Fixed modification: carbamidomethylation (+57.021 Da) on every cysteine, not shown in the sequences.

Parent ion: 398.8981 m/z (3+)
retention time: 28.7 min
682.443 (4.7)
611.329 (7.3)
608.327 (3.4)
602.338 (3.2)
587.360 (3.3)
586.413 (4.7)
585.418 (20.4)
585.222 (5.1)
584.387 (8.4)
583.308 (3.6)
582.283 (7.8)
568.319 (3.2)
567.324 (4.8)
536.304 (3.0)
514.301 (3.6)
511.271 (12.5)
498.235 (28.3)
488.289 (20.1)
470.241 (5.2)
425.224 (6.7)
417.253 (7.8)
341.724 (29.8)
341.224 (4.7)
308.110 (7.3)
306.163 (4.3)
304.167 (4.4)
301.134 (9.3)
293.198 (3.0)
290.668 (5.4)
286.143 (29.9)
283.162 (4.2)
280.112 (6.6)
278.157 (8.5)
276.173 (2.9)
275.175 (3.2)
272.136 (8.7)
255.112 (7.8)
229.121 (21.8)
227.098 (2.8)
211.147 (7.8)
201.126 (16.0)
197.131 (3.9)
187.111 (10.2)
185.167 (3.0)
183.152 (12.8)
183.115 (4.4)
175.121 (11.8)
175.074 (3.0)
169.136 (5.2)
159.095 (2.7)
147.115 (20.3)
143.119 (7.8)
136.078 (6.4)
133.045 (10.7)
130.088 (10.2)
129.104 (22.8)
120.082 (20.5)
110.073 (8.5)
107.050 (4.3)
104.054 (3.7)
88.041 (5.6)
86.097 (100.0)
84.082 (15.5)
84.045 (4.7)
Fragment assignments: 84.045: Imm-E-H2O | 86.097: Imm-L/I | 110.073: Imm-H | 136.078: Imm-Y | 175.121: y1 | 301.134: b2 | 304.167: y2 | 417.253: y3 | 488.289: y4 | 511.271: b4 | 587.360: y5 | 608.327: b5
Peptide call: YHPLPVALER
Reliability: 0.95
Mass error: +14.0 ppm; Matched intensity: 29%; Backbone bonds with an ion: 7 of 9; Source protein: Ornithine aminotransferase, mitochondrial (OAT, P04181); Location: 55-64; Protein's organism: Homo sapiens; Neutral mass: 1193.672 Da; Cleavage: one end was not made by the enzyme; Order not fixed by the main ion series: Y1-H2, P3-L4

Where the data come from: The origin of the sample is Homo sapiens. Conditions of this sample: strain: HK-2; material: cells. Proteolysis: trypsin. Mass spectrometer Q Exactive, fragmentation HCD.